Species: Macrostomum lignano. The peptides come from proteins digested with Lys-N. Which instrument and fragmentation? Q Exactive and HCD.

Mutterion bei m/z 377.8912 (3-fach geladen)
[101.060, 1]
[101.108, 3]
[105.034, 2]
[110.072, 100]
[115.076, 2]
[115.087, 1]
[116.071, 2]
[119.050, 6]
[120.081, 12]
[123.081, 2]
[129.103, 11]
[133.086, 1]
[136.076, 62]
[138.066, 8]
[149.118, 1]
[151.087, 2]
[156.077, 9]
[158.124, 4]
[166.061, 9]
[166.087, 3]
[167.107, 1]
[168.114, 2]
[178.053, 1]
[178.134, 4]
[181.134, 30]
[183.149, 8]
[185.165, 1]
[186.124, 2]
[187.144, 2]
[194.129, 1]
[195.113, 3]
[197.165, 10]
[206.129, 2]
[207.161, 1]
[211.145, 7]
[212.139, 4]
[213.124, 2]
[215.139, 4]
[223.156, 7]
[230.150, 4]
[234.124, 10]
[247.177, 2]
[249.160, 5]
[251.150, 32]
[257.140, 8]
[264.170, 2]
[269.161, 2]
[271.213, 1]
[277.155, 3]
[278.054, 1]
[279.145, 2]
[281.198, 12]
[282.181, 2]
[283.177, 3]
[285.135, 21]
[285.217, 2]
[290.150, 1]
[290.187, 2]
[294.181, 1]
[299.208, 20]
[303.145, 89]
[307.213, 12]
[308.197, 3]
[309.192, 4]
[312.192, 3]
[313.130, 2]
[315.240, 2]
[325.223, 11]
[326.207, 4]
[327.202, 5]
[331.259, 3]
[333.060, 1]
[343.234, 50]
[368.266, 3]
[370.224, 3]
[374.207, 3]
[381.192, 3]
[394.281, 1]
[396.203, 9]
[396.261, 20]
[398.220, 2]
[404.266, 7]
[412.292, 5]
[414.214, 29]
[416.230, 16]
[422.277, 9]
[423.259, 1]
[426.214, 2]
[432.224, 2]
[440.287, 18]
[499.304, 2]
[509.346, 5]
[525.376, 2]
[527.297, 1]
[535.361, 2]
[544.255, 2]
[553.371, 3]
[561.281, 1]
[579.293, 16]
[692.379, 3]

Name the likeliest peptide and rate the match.
KTIPLYLHF
P(correct): 99%

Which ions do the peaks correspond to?
a1 = 101.108 | imm(H) = 110.072 | imm(F) = 120.081 | imm(Y) = 136.076 | y1 = 166.087 | IP-CO internal = 183.149 | TI-CO internal = 187.144 | IP internal = 211.145 | b2-H2O = 212.139 | b2-NH3 = 213.124 | TI internal = 215.139 | LH-CO internal = 223.156 | b2 = 230.150 | LY-CO internal = 249.160 | LH internal = 251.150 | LY internal = 277.155 | y2-H2O = 285.135 | y4++ = 290.150 | TIP-H2O internal = 294.181 | y2 = 303.145 | TIP internal = 312.192 | a3 = 315.240 | b3-H2O = 325.223 | b3-NH3 = 326.207 | b3 = 343.234 | PLY internal = 374.207 | y3-H2O = 398.220 | a4 = 412.292 | YLH internal = 414.214 | y3 = 416.230 | b4-H2O = 422.277 | b4-NH3 = 423.259 | b4 = 440.287 | a5 = 525.376 | LYLH internal = 527.297 | b5-H2O = 535.361 | b5 = 553.371 | y4-H2O = 561.281 | y4 = 579.293 | y5 = 692.379

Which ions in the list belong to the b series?
b2, b3, b4 and b5.

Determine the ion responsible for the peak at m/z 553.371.
Assignment for m/z 553.371: b5, i.e. the first 5 residues (KTIPL), charge 1+.

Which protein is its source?
Enolase (A0A1I8GJC7), residues 125 to 133 (shared; other genes: 3).

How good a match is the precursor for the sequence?
By calculation the m/z is 377.8902, which means an error of +2.6 ppm.